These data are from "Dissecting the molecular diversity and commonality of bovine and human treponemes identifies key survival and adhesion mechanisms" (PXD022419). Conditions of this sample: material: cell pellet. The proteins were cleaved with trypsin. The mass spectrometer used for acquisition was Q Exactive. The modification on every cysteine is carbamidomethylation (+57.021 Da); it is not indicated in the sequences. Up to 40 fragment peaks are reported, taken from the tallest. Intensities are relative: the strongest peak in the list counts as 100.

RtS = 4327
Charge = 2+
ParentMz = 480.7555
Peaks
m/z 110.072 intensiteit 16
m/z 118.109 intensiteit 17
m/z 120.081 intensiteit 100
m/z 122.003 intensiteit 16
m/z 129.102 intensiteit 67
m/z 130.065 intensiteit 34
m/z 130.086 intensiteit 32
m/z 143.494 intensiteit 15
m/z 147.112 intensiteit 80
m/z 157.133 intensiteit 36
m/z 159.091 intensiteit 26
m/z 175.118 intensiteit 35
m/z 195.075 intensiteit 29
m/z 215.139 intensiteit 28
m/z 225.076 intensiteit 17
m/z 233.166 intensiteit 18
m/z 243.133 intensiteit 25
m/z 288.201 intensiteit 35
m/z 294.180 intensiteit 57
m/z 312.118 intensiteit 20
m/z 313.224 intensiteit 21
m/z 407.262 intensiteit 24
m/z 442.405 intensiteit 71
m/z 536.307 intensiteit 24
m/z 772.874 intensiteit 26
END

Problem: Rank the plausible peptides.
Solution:
* [Gln->pyro-Glu]-QEALELFK: confident

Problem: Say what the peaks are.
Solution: 120.081 is imm(F) | 129.102 is y1-H2O | 130.086 is y1-NH3 | 147.112 is y1 | 294.180 is y2 | 312.118 is b3 | 407.262 is y3 | 536.307 is y4